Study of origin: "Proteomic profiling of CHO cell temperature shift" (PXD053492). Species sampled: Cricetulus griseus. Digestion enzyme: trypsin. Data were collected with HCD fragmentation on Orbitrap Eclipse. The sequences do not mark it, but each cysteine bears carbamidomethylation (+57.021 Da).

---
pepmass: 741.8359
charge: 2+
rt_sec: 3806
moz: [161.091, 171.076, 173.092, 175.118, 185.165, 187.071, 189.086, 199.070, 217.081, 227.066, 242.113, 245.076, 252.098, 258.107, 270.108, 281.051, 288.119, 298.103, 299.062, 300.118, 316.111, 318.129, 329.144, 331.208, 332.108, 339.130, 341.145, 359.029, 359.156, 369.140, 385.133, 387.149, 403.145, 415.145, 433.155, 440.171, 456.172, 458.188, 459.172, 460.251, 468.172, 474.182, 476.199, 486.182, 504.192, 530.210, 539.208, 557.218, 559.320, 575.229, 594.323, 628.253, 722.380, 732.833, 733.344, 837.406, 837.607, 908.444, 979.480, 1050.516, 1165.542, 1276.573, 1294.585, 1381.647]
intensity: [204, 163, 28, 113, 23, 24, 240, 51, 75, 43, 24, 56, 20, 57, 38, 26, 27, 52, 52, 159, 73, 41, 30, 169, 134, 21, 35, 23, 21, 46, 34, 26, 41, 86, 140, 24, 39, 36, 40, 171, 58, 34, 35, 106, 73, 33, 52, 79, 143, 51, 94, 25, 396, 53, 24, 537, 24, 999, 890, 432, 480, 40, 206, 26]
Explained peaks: {"a2": 161.091, "b2-18": 171.076, "y1": 175.118, "internal DA": 187.071, "b2": 189.086, "internal SE-18": 199.070, "internal SE": 217.081, "internal ED-18": 227.066, "internal ED": 245.076, "internal DAA": 258.107, "internal EDA-18": 298.103, "b3-18": 300.118, "internal EDA": 316.111, "b3": 318.129, "internal DAAA": 329.144, "y3": 331.208, "internal SED": 332.108, "internal EDAA": 387.149, "internal SEDA": 403.145, "b4-18": 415.145, "b4": 433.155, "y4": 460.251, "a5": 476.199, "b5-18": 486.182, "b5": 504.192, "b6-18": 557.218, "y5": 559.320, "b6": 575.229, "b7-18": 628.253, "y6": 722.380, "parent-18(2+)": 732.833, "y7": 837.406, "y8": 908.444, "y9": 979.480, "y10": 1050.516, "y11": 1165.542, "y12-18": 1276.573, "y12": 1294.585}
Matches:
#1 TSEDAAADYVEGVR: very high, 99%
Modifications: none | Chemical formula: C61H95N17O26 | Monoisotopic mass: 1481.6634 Da | Precursor error: -4.2 ppm | Intensity explained: 88% | Bonds covered: 11 of 13 | Protein match: Dihydroorotate dehydrogenase (quinone), mitochondrial (Dhodh, G3HAH3) | Location: 186-199 | Organism: Cricetulus griseus